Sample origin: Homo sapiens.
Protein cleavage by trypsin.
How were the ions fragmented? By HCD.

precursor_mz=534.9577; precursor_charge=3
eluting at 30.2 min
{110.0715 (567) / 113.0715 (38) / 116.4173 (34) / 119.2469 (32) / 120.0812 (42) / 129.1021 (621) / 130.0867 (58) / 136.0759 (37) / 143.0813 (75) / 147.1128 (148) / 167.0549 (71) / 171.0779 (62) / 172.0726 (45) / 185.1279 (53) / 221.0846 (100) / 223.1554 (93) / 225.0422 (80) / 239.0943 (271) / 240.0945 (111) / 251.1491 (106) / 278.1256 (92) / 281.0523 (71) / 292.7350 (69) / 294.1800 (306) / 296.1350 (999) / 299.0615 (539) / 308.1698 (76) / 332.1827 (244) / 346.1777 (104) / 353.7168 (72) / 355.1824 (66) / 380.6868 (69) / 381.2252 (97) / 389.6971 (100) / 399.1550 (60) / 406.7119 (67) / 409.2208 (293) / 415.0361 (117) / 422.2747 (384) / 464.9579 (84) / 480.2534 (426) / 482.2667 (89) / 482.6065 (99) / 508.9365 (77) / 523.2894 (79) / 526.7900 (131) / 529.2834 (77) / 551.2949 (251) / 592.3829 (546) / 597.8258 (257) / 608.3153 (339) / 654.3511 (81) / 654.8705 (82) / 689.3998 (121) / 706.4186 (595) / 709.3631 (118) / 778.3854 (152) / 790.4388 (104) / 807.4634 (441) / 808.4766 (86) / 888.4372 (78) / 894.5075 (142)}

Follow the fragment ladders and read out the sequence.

Since the precursor at m/z 534.9577 has charge 3+, its neutral mass is 1601.851 Da.

Here is the y series, read from the C-terminus and starting from water plus a proton (19.018):
y1 147.1128: +128.0950 = K
y2 294.1800: +147.0672 = F
y3 422.2747: +128.0947 = K
y5 592.3829: +170.1082 = a mass that would fit A + V, or G + L/I
y6 706.4186: +114.0357 = N
y7 807.4634: +101.0448 = T
y8 894.5075: +87.0441 = S
Mass difference, last y ion to MH+: 708.35 = an unread stretch

The b series goes from the N-terminus, and its starting value is a proton (1.007):
b 296.1350: +295.1277 = an unread stretch
b 409.2208: +113.0858 = L/I
b 480.2534: +71.0326 = A
b 551.2949: +71.0415 = A
b 608.3153: +57.0204 = G
b 709.3631: +101.0478 = T

These singly charged ions give only part of the sequence: [gap 295.1277]LAAGTSTN[gap 170.1082]KFK. Leu and Ile weigh the same, so both are written L.

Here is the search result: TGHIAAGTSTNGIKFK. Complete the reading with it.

- TGH: calculated 295.128, observed 295.1277
- GI: calculated 170.106, observed 170.1082
Total: 1601.853 Da calculated, 1601.851 Da from the precursor.

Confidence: secure
Peaks accounted for:
  296.14 b3
  129.10 y1-H2O
  706.42 y6
  110.07 imm. H
  592.38 y5
  807.46 y7
  480.25 b5
  422.27 y3
  608.32 b7
  294.18 y2
  409.22 b4
  597.83 y12++
  551.29 b6
  778.39 b9-H2O
  147.11 y1
  894.51 y8
  526.79 y10++
  689.40 y6-NH3
  709.36 b8
  251.15 int HI
  790.44 y7-NH3
  346.18 b8-H2O++
  389.70 b9-H2O++
  381.23 a4
  223.16 int HI-CO
  278.13 b3-H2O
  482.27 y14+++
  529.28 parent-NH3+++
  308.17 int GHI
  143.08 int AA
  353.72 y6++
  355.18 b8++
  130.09 y1-NH3
  185.13 int IA
  172.07 int NG
  120.08 imm. F